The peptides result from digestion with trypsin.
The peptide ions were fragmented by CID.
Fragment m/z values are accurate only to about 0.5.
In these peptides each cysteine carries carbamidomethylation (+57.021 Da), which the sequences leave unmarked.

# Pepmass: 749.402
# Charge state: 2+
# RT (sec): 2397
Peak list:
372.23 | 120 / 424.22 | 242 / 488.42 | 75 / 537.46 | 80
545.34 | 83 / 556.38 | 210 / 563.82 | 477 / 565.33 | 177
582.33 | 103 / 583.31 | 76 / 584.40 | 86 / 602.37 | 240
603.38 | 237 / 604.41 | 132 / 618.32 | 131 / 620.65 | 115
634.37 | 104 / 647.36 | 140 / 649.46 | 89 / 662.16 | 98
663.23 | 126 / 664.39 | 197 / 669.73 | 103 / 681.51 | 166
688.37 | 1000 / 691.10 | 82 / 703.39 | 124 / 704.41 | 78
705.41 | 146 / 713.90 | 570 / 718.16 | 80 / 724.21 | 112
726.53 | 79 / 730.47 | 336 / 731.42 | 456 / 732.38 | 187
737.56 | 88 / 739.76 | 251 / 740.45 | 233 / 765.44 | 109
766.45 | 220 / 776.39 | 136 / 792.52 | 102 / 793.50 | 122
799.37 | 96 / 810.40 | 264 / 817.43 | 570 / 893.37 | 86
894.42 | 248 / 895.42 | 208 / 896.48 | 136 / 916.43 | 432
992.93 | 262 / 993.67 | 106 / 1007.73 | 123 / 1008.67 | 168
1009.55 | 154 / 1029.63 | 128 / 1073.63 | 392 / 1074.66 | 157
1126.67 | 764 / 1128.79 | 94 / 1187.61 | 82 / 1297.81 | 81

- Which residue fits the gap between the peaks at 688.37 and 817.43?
  Difference 129.06, in line with glutamate (E) (residue mass 129.04).

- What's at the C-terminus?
  Lysine, symbol K.

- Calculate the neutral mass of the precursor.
  1496.789 Da, calculated as (m/z − 1.00728) × 2.

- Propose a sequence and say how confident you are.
  1. SLGNPIVEPPEAFK 99%

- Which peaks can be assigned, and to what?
  372.23 is b4 | 563.82 is y10++ | 565.33 is b6-NH3 | 582.33 is b6 | 649.46 is y12++ | 664.39 is b7-NH3 | 681.51 is b7 | 688.37 is y6 | 740.45 is p-H2O++ | 792.52 is b8-H2O | 793.50 is b8-NH3 | 799.37 is y7-H2O | 810.40 is b8 | 817.43 is y7 | 916.43 is y8 | 1029.63 is y9 | 1126.67 is y10 | 1187.61 is b12-NH3 | 1297.81 is y12

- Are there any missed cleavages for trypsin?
  Count: 0.

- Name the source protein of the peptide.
  Putative aspartate aminotransferase YhdR (yhdR, O07587), residues 43 to 56.

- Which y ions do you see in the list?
  y6, y7, y8, y9, y10 and y12.